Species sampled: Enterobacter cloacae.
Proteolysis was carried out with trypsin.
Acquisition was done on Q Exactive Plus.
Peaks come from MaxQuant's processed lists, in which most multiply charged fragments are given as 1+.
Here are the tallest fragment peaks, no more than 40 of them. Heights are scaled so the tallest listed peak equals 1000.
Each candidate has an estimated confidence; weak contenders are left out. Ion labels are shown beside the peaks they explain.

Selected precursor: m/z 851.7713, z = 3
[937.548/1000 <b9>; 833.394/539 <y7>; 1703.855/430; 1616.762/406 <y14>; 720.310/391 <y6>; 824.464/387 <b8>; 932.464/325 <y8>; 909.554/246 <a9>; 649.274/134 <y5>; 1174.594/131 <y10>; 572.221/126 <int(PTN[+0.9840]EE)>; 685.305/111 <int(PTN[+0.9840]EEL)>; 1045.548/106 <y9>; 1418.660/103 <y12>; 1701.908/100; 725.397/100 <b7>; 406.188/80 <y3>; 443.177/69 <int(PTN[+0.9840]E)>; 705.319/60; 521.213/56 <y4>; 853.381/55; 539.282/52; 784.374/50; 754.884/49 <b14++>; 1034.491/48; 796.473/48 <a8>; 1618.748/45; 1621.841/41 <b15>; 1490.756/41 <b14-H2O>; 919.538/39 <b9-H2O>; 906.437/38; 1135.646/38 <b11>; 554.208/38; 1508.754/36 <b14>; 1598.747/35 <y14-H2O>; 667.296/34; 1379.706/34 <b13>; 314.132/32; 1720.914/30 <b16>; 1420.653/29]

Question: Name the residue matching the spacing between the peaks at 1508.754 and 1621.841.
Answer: Gap 113.087: leucine or isoleucine (L/I), residue mass 113.084.

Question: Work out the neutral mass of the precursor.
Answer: Result 2552.292 Da; calc: (m/z − 1.00728) × 3.

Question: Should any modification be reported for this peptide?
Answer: Yes. To be listed: deamidation on N12 and carbamidomethylation on C22.

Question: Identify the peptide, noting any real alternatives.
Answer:
#1 EGTRPAIVIPTN[+0.9840]EELVIAQDAC[+57.0215]R	95%